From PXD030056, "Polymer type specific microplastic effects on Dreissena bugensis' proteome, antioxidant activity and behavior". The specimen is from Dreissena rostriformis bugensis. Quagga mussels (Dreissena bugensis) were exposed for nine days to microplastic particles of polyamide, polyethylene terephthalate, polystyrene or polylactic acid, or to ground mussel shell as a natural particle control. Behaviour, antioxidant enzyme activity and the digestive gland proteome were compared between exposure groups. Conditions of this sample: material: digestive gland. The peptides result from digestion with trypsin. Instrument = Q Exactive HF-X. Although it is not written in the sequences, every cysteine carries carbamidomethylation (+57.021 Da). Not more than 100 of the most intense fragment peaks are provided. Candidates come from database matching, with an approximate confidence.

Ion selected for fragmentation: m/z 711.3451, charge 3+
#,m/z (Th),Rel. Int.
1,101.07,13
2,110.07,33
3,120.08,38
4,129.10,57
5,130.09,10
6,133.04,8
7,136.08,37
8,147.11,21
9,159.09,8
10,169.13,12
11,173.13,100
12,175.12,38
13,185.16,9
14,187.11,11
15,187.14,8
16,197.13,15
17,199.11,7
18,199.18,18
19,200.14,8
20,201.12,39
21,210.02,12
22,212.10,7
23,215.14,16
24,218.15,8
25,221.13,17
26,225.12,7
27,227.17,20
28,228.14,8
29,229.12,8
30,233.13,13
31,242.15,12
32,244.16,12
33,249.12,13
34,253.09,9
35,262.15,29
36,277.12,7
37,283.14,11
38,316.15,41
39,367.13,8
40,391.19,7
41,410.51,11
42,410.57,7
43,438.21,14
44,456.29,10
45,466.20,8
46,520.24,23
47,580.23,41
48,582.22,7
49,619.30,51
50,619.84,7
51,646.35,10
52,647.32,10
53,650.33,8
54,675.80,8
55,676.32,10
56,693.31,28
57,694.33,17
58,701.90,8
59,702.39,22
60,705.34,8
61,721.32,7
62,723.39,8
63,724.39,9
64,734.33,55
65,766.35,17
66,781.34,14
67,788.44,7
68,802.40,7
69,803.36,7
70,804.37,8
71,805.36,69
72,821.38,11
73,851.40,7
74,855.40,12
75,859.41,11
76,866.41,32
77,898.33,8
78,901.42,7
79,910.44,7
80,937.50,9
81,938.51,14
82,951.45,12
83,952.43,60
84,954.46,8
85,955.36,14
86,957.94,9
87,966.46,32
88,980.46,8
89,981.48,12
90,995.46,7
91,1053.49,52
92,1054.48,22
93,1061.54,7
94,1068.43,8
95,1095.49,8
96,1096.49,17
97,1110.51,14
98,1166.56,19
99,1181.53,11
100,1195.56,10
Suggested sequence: SLDVNHDGKITFADVEESR (very high)
Modifications: none; Elemental formula: C90H142N26O34; Calculated mass: 2131.0182 Da; Precursor error: -2.2 ppm; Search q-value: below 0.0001; From protein: EF-hand domain-containing protein (DPMN_065613, A0A9D3YSH6); Protein positions: 16-34; Residues whose order the peaks leave open: S1-L2, H6-D7, G8-K9
Peak annotations:
immonium H	110.07
immonium F	120.08
a2	173.13
y1	175.12
internal IT-CO	187.14
internal IT-H2O	197.13
b2	201.12
internal IT	215.14
internal TF-CO	221.13
internal LD	229.12
internal TF	249.12
internal HD	253.09
y2	262.15
b3	316.15
internal NHD	367.13
y3	391.19
internal HDGK	438.21
internal DVNH	466.20
y4	520.24
y5	619.30
p-H2O+++	705.34
y6	734.33
b7	781.34
y14++	802.40
y7	805.36
y15++	859.41
y8	952.43
y17-NH3++	957.94
b9	966.46
y9	1053.49
b10-H2O	1061.54
y10	1166.56